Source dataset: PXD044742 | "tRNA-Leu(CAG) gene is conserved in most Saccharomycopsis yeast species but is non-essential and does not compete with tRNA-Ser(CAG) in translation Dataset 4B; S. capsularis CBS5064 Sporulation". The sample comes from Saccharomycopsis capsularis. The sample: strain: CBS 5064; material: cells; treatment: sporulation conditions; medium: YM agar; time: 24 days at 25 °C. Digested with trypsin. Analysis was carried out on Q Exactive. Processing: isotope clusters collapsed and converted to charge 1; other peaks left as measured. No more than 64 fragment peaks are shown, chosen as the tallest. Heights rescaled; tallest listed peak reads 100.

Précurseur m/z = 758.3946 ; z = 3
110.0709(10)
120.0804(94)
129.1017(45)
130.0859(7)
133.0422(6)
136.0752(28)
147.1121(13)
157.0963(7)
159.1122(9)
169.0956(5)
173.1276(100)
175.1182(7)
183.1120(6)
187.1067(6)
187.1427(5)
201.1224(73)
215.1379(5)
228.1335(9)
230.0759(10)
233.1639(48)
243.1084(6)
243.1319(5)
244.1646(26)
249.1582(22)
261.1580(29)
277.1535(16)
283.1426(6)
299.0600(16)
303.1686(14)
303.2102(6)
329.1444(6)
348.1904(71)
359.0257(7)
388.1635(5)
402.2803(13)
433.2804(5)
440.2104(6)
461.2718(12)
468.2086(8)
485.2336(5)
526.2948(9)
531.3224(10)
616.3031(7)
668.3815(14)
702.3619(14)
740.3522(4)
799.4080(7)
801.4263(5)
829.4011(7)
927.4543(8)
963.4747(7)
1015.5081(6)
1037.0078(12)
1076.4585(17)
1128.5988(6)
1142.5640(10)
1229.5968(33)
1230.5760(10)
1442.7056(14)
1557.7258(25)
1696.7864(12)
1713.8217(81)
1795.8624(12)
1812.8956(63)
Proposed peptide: SIFIVGVDNVSSQQMHEVRK
Posterior probability: 0.99
Modified residues: none | Elemental formula: C98H161N29O31S | Mass error: -0.6 ppm | Matched intensity: 73% | Source protein: 60S acidic ribosomal protein P0 (DASC09_061210, A0AAV5QWH3) | Observed mass: 2272.162 Da | Order taken from the database: S1-I2, G6-V7, N9-V10, S12-M15
Fragment matches:
110.0709	imm. H
120.0804	imm. F
129.1017	y1-H2O
130.0859	y1-NH3
147.1121	y1
157.0963	internal VG
159.1122	internal VS-CO
169.0956	internal VS-H2O
173.1276	a2
183.1120	b2-H2O
187.1067	internal VS
201.1224	b2
230.0759	internal DN
233.1639	internal IF-CO
261.1580	internal IF
303.2102	y2
329.1444	internal VDN
348.1904	b3
388.1635	internal QQM
402.2803	y3
433.2804	a4
461.2718	b4
531.3224	y4
668.3815	y5
1142.5640	y9
1229.5968	y10
1442.7056	y12
1557.7258	y13
1696.7864	y15-NH3
1713.8217	y15
1795.8624	y16-NH3
1812.8956	y16